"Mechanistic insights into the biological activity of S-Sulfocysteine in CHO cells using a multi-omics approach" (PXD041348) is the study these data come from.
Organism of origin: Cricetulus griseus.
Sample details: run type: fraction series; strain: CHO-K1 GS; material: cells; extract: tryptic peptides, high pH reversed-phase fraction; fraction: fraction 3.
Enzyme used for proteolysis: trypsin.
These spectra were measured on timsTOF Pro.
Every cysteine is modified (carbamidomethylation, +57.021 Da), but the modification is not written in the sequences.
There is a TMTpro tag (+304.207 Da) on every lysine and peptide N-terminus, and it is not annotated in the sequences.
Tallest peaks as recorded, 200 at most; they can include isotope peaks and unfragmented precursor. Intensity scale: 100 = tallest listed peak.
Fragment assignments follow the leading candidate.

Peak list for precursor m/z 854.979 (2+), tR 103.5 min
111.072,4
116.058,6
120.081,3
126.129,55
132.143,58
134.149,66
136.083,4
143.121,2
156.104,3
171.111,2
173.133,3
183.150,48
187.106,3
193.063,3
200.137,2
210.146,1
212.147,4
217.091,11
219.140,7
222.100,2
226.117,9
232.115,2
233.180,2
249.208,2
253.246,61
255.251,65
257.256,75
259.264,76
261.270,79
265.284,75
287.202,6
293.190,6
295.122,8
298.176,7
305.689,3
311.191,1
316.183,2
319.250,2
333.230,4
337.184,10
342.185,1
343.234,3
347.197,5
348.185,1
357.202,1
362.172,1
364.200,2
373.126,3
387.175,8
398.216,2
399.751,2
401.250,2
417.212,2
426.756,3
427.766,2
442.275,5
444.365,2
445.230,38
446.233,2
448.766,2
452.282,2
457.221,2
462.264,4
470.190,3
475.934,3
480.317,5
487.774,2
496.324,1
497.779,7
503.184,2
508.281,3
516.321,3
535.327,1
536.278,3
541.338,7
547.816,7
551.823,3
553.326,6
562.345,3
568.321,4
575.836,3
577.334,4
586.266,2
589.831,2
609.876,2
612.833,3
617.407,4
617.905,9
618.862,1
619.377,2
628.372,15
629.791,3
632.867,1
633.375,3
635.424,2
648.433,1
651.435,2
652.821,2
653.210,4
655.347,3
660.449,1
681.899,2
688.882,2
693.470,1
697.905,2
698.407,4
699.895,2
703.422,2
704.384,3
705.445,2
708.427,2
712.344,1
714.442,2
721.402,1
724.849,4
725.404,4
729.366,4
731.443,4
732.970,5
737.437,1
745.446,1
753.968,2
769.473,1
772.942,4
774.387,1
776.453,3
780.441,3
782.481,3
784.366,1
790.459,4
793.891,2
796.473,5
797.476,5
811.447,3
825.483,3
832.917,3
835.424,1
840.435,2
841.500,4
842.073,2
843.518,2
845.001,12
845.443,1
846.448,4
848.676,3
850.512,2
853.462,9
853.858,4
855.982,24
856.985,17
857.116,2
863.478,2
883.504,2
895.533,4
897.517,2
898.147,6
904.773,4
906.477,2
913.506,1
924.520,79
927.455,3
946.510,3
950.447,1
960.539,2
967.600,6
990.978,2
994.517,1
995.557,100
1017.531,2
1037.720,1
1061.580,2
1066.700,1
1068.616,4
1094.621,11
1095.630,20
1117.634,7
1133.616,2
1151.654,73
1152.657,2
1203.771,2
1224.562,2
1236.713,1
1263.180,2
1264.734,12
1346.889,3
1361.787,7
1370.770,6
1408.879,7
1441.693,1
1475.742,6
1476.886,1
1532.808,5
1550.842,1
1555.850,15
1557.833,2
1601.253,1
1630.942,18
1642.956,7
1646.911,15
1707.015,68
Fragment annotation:
- y4, 445.230
- y10, 913.506
- b1 +H, 442.275
- b2 +V, 541.338
- b3 +S, 628.372
- b5 +PA, 796.473
- b7 +GA, 924.520
- b8 +A, 995.557
- b9 +V, 1094.621
- b9^2+, 547.816
- b10 +G, 1151.654
- b11 +I, 1264.734
- b11^2+, 632.867
- b12 +P, 1361.787
- internal PAG, 226.117
- internal PLS, 298.176
- reporter, 126.129
- reporter, 132.143
- reporter, 134.149
- y4 13C, 446.233
- b5 13C, 797.476
- b10 13C, 1152.657
Putative IDs:
1. HVSPAGAAVGIPLSE 0.99
PTMs: only the fixed ones | Molecular formula: C70[13C]7H126N18[15N]2O23 | Backbone bonds with an ion: 10 of 14 | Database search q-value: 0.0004 | Protein's organism: Cricetulus griseus | Neutral mass: 1707.943 Da | Cleavage: one end was not made by the enzyme | Order taken from the database: P4-A5, G6-A7, L13-E15